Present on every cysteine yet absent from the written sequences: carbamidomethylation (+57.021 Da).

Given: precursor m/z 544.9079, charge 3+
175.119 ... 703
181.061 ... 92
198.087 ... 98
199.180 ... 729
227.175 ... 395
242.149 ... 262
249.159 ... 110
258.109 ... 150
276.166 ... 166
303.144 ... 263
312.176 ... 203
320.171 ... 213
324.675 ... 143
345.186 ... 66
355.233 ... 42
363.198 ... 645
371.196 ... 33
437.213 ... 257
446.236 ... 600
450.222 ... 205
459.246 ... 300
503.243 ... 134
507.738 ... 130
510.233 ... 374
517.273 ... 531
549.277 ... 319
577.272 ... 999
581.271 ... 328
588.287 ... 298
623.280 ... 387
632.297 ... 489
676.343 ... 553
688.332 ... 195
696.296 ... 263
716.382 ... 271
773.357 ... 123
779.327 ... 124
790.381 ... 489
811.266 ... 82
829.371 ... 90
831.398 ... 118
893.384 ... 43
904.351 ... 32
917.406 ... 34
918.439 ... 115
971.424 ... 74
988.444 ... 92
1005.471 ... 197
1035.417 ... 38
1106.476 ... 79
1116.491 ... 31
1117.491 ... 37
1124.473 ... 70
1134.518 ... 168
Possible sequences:
#1 YRQEVNM(+15.99)DAM(+15.99)STR | 0.99
Calculated monoisotopic mass: 1631.7032 Da
Precursor mass error: -0.8 ppm
Intensity explained: 57%
Bonds covered: 10 of 12
Fragment matches: 175.119 [y1], 258.109 [QE internal], 276.166 [y2], 303.144 [b2-NH3], 320.171 [b2], 345.186 [y3-H2O], 363.198 [y3], 446.236 [y4-CH4SO], 510.233 [y4], 517.273 [y5-CH4SO], 549.277 [a4], 577.272 [b4], 581.271 [y5], 632.297 [y6-CH4SO], 676.343 [b5], 696.296 [y6], 773.357 [b6-NH3], 790.381 [b6], 988.444 [b8-CH4SO], 1035.417 [b8-NH3]

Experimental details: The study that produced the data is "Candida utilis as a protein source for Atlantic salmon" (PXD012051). The sample was taken from Salmo salar. Sample details: material: blood plasma. Digest: trypsin. Which instrument? Q Exactive.